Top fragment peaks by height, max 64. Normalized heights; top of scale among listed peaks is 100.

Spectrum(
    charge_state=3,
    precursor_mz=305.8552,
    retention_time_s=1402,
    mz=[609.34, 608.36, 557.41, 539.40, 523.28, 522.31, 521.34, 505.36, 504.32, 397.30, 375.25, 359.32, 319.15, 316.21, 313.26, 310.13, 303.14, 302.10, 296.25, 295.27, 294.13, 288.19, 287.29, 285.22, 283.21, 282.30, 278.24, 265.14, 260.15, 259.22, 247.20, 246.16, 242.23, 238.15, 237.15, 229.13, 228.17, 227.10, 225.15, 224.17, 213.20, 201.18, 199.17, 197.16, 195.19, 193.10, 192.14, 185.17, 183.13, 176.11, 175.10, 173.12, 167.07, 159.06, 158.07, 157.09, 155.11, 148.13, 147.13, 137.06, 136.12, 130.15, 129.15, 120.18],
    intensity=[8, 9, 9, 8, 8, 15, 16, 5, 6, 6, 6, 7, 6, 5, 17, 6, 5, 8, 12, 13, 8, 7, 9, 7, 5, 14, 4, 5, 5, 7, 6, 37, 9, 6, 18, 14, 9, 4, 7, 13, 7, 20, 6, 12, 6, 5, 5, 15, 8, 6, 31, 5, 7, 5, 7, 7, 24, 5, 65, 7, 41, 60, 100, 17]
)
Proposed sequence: KLAEDIVK (confidence 0.90) / KALEDLVK (confidence 0.05)
Mods: none | Chemical formula: C41H74N10O13 | Error: +0.1 ppm | Stretches of unproven order: K1-L2, E4-D5
What each peak is (best match): 147.13 [y1], 246.16 [y2], 359.32 [y3], 242.23 [b2], 313.26 [b3], 557.41 [b5], 129.15 [y1-H2O], 228.17 [y2-H2O], 224.17 [b2-H2O], 295.27 [b3-H2O], 285.22 [a3]

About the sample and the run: Sample origin: Methylorubrum extorquens PA1. Digestion protease: trypsin. Fragmentation by HCD; spectra measured on Orbitrap Fusion. Fragment masses are of low resolution, good to about 0.5 m/z.